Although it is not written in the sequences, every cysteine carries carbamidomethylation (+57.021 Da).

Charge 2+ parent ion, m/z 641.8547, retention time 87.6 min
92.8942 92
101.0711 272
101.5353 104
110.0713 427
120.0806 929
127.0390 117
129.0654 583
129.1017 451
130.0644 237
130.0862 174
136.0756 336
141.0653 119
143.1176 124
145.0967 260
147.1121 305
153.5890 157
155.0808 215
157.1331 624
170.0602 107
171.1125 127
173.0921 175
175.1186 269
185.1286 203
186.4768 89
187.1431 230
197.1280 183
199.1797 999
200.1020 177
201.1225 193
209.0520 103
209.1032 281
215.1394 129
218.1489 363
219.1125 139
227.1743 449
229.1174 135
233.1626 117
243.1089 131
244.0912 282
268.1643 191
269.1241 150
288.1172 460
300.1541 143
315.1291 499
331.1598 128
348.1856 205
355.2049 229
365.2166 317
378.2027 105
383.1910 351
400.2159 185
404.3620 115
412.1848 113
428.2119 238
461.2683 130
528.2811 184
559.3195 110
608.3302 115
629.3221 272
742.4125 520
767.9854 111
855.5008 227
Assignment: AGADLILTYFAK
Match probability: 99%
Chemical formula: C61H95N13O17
Calculated mass: 1281.6969 Da
Intensity explained: 44%
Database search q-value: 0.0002
Source protein: Delta-aminolevulinic acid dehydratase (hemB, A0A0K2GB49)
Location: 305-316
Taxon: Nitrospira moscoviensis
Neutral mass: 1281.695 Da
Order not fixed by the main ion series: A1-G2
Matched peaks: y1 (147.1121), y2 (218.1489), y3 (365.2166), y4 (528.2811), y5 (629.3221), y6 (742.4125), y7 (855.5008), b2 (129.0654), b3 (200.1020), b4 (315.1291), b5 (428.2119), y1-18 (129.1017), y1-17 (130.0862), y2-17 (201.1225), a2 (101.0711), a5 (400.2159), GAD internal (244.0912), ADL internal (300.1541), LTY internal (378.2027), TYF internal (412.1848), Imm-F (120.0806), Imm-Y (136.0756)

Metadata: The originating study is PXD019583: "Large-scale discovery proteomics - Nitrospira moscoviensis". Organism of origin: Nitrospira moscoviensis. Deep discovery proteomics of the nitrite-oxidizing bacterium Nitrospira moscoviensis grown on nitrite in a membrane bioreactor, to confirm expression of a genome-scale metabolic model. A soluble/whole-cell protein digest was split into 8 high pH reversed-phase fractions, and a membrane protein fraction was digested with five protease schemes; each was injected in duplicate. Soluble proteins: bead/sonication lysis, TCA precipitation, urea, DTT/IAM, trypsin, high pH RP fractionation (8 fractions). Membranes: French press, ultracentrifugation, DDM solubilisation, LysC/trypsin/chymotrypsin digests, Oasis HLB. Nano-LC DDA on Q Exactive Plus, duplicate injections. Experimental condition: run type: fraction series; strain: M-1; genome: NZ_CP011801.1; material: cells; medium: NOB mineral salts medium with nitrite; setting: membrane bioreactor, steady state; extract: soluble protein fraction, high pH reversed-phase fractionated; fraction: high pH fraction 7. Protease used: trypsin.